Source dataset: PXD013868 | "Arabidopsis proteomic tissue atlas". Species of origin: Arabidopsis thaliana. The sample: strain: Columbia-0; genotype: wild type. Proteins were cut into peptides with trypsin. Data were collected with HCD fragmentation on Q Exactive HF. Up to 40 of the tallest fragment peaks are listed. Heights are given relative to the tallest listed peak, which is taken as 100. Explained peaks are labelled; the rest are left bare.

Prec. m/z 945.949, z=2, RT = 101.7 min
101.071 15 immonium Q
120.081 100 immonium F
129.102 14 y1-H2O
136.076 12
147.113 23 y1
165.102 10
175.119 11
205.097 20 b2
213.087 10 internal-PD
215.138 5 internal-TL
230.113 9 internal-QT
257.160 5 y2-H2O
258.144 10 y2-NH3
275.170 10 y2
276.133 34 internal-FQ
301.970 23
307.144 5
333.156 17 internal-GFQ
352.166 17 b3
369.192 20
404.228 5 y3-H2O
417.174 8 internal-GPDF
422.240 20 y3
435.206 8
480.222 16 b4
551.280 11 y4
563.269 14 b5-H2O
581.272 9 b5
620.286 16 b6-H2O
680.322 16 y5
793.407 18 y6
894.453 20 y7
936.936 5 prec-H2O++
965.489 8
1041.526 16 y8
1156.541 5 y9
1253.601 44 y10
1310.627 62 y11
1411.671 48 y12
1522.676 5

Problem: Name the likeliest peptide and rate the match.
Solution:
- FGFQTGPDFTLEEFQK	0.99

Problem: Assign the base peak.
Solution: The peak at m/z 120.081 is assigned to immonium F, which represents the immonium ion of phenylalanine.

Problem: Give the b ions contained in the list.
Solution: b2, b3, b4 and b5.